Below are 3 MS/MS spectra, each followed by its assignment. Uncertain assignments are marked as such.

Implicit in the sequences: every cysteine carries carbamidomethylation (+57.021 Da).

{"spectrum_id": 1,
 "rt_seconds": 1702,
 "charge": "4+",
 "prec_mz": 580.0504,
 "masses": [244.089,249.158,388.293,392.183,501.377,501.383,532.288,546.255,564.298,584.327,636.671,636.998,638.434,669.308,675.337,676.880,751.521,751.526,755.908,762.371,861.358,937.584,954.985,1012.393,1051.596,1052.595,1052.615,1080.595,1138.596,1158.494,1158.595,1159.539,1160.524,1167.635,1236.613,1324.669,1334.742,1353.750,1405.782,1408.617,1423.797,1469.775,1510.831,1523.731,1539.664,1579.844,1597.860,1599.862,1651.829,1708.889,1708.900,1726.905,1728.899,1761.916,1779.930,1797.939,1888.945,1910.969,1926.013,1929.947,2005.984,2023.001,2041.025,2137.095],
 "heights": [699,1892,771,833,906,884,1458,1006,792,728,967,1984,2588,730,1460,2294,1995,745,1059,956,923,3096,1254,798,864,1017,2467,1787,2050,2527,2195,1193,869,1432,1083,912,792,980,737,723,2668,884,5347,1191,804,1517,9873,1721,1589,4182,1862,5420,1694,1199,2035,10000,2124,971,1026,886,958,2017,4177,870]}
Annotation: 249.16 a2; 388.29 y3; 392.18 b3; 501.38 y4; 584.33 y10++; 638.43 y5; 676.88 y12++; 751.52 y6; 937.58 y8; 954.99 y18-NH3++; 1052.62 y9; 1167.64 y10; 1334.74 y12-H2O; 1405.78 y13-H2O; 1423.80 y13; 1510.83 y14; 1579.84 y15-H2O; 1597.86 y15; 1708.89 y16-H2O; 1726.91 y16; 1779.93 y17-H2O; 1797.94 y17; 1926.01 y18; 2023.00 y19-H2O; 2041.03 y19; 2137.10 y20-NH3
Sequence: YLDQAESSAGKDN[+0.9840]GEIHLLKK
Estimated probability: 99%
Lower-ranked matches: none close
Modified residues: deamidation on N13; Calculated monoisotopic mass: 2316.1598 Da; Mass error: +5.5 ppm; Matched intensity: 60%

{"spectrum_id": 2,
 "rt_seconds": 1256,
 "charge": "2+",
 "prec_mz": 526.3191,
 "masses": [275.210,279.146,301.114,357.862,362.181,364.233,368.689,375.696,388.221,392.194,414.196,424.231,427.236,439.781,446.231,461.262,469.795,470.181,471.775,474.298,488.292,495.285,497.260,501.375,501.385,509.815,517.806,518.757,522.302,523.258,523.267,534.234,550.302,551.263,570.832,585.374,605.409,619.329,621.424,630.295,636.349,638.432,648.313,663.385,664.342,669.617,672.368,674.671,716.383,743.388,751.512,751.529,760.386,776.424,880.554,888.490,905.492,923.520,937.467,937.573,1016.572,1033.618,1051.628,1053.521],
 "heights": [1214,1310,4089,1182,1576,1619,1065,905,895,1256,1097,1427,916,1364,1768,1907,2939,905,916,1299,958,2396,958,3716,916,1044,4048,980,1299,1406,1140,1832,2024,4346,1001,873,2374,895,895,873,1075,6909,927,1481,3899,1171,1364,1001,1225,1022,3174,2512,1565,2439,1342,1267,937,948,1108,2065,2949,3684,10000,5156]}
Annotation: 275.21 y2; 301.11 b3; 364.23 internal IHL; 414.20 b4; 501.38 y4; 517.81 prec-NH3++; 523.26 a5; 534.23 b5-NH3; 551.26 b5; 636.35 a6; 638.43 y5; 664.34 b6; 751.51 y6; 760.39 b7-NH3; 880.55 y7; 888.49 b8-NH3; 937.57 y8; 1051.63 prec
Sequence: NGEIHLLKK
Estimated probability: 99%
Lower-ranked matches: none close
Modified residues: none; Calculated monoisotopic mass: 1050.6186 Da; Mass error: +4.8 ppm; Matched intensity: 44%

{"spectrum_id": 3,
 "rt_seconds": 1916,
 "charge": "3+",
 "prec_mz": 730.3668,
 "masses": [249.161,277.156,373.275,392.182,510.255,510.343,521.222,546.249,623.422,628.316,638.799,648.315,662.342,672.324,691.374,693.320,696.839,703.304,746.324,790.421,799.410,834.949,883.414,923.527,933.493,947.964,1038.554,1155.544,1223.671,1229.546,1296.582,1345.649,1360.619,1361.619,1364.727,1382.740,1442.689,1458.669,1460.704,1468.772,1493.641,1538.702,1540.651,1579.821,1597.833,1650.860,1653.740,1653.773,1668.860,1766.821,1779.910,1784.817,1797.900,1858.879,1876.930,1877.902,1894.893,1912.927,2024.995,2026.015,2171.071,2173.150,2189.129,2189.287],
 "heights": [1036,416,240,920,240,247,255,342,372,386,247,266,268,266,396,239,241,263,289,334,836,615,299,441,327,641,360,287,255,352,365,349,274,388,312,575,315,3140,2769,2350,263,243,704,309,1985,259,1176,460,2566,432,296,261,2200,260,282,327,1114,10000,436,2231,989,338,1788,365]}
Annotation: 249.16 a2; 277.16 b2; 373.28 y3; 392.18 b3; 510.34 y4; 521.22 b4; 623.42 y5; 691.37 y13++; 703.30 b6-H2O; 799.41 y15++; 923.53 y8; 947.96 y18-H2O++; 1038.55 y9; 1223.67 y11; 1364.73 y13-NH3; 1468.77 y14; 1579.82 y15-H2O; 1597.83 y15; 1650.86 y16-H2O; 1668.86 y16; 1779.91 y17-H2O; 1797.90 y17; 1894.89 y18-H2O; 1912.93 y18; 2026.02 y19
Sequence: YLDQ[+0.9840]AESSAGKDNGEIHLLK
Estimated probability: 80%
Lower-ranked matches: YLDQAESSAGKDNGEIHLLK isolated at M+1 (prob. 15%)
Either deamidation, or the instrument picked a heavier isotope.

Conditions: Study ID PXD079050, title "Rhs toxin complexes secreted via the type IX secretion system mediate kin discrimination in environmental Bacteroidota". Species sampled: Chryseobacterium nematophagum. The digest was prepared with trypsin. Run on timsTOF HT.